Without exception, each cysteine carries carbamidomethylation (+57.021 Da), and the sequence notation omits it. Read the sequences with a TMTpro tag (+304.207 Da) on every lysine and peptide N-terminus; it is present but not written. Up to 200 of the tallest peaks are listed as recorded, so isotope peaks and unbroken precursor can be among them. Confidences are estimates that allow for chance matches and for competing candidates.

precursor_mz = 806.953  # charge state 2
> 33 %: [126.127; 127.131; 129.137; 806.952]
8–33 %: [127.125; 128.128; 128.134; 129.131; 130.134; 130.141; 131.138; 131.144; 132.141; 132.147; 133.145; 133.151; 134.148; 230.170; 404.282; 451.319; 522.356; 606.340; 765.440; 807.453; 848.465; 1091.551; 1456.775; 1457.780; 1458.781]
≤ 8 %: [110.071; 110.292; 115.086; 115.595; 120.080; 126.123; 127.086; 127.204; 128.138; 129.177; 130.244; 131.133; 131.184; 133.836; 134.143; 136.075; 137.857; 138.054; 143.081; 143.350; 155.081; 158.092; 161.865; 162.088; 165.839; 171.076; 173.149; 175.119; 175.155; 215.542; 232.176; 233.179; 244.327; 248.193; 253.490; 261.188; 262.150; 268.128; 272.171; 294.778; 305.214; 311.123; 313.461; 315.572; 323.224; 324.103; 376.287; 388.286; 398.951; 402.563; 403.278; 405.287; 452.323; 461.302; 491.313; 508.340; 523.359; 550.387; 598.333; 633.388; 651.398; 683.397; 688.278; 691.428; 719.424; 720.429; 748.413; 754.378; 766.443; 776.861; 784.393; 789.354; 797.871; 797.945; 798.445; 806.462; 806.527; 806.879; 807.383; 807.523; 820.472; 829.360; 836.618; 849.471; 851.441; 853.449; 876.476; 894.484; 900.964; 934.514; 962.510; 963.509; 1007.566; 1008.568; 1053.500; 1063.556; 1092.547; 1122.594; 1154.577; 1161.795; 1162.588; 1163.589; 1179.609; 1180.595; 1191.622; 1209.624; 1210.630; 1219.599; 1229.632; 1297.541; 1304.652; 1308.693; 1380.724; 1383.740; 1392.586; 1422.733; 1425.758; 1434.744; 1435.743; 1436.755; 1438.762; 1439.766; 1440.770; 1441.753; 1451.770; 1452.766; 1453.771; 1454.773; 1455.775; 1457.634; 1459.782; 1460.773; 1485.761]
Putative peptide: VSDLENEAK - almost certain
Formula: C57[13C]14H119N13[15N]4O24
Intensity explained: 80%
Bond coverage: 8 of 8
Species: Homo sapiens
Residues whose order the peaks leave open: none
Annotation:
reporter ion 126.123
reporter ion 126.127
reporter ion 127.125
reporter ion 127.131
reporter ion 128.128
reporter ion 128.134
reporter ion 128.138
reporter ion 129.131
reporter ion 129.137
reporter ion 130.134
reporter ion 130.141
reporter ion 131.133
reporter ion 131.138
reporter ion 131.144
reporter ion 132.141
reporter ion 132.147
reporter ion 133.145
reporter ion 133.151
reporter ion 134.143
reporter ion 134.148
tag ion 305.214
a1 376.287
b1 404.282
b1 isotope 405.287
y1 451.319
y1 isotope 452.323
b2 491.313
y2 522.356
y2 isotope 523.359
b3 606.340
y3-H2O 633.388
y3 651.398
a4 691.428
b4 719.424
b4 isotope 720.429
y4-NH3 748.413
y4 765.440
y4 isotope 766.443
p-H2O 2+ 797.945
p-NH3 2+ 798.445
p 2+ 806.952
p 2+ isotope 807.453
a5 820.472
b5 848.465
b5 isotope 849.471
y5-H2O 876.476
y5 894.484
a6 934.514
b6 962.510
b6 isotope 963.509
y6 1007.566
y6 isotope 1008.568
a7 1063.556
b7 1091.551
b7 isotope 1092.547
y7 1122.594
b8 1162.588
b8 isotope 1163.589
y8-H2O 1191.622
y8 1209.624
y8 isotope 1210.630

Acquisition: Sample from Homo sapiens. Digestion of the proteins employed trypsin. Mass spectrometer: Orbitrap Exploris 480. Fragmentation method: HCD.